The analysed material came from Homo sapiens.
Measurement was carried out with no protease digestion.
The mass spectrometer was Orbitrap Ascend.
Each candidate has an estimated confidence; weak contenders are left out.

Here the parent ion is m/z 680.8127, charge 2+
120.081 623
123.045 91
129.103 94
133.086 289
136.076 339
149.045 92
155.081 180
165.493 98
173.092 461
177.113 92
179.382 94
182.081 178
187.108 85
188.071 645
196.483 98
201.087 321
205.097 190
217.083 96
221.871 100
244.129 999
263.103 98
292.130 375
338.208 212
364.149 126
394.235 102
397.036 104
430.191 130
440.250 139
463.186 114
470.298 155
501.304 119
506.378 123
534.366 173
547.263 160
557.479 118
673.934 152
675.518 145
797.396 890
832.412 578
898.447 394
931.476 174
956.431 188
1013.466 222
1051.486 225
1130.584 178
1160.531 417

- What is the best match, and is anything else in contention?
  {"AEFDTPGHTLSW": "99%"}

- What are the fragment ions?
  {"120.081": "Imm-F", "173.092": "a(2)", "201.087": "b(2)", "205.097": "y(1)", "292.130": "y(2)", "364.149": "int FDT", "463.186": "b(4)", "797.396": "y(7)", "898.447": "y(8)", "1013.466": "y(9)", "1051.486": "b(10)-18", "1160.531": "y(10)"}

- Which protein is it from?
  Beta-hexosaminidase subunit alpha (HEXA, P06865), residues 255 to 266.